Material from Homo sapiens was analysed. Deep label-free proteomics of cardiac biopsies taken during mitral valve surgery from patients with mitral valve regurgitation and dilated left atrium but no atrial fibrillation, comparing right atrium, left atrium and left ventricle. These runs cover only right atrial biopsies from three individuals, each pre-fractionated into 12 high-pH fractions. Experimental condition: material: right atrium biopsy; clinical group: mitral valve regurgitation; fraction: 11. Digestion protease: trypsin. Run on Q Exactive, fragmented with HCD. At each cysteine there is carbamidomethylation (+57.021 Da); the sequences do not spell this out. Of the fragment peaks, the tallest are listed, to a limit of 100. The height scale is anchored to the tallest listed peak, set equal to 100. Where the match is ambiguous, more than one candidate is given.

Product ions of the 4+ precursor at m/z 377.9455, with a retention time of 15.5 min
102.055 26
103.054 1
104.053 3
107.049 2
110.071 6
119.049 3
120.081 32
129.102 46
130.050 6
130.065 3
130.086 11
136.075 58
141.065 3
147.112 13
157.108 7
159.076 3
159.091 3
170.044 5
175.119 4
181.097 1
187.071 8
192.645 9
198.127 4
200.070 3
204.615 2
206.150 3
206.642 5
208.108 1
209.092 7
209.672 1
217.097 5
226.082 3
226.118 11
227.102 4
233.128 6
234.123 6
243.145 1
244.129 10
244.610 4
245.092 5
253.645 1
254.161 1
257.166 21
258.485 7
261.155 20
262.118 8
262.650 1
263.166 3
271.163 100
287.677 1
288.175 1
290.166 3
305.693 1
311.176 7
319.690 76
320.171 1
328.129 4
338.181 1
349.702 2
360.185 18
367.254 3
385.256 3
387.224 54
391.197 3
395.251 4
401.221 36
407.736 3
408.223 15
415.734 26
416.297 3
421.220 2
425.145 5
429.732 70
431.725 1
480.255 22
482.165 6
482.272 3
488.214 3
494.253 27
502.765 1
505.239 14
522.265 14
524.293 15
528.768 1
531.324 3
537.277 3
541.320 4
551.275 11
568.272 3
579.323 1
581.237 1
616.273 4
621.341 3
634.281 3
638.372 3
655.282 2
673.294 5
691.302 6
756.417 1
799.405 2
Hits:
* RRVEPYGENFNK [0.99]
Mods: none
Theoretical neutral mass: 1507.7532 Da
Share of listed intensity explained: 69%
Cleavages seen: 10 of 11
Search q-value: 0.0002
Protein: Apolipoprotein A-IV (APOA4, P06727)
Order not shown by the fragments: none
Peak labels: 102.055 imm. E | 120.081 imm. F | 129.102 y1-H2O | 130.086 y1-NH3 | 136.075 imm. Y | 147.112 y1 | 157.108 b2++ | 159.076 int GE-CO | 187.071 int GE | 198.127 b3-NH3++ | 204.615 y3++ | 206.642 b3++ | 209.092 int EP-H2O | 227.102 int EP | 234.123 int NF-CO | 243.145 y2-H2O | 244.129 y2-NH3 | 261.155 y2 | 262.118 int NF | 262.650 b4-NH3++ | 271.163 b4++ | 311.176 b5-NH3++ | 319.690 b5++ | 391.197 y3-NH3 | 395.251 b3-NH3 | 401.221 b6++ | 408.223 y3 | 421.220 b7-NH3++ | 429.732 b7++ | 482.272 int RVEP | 494.253 b8++ | 505.239 y4-NH3 | 522.265 y4 | 524.293 b4-NH3 | 541.320 b4 | 551.275 b9++ | 621.341 b5-NH3 | 634.281 y5-NH3 | 638.372 b5 | 691.302 y6-NH3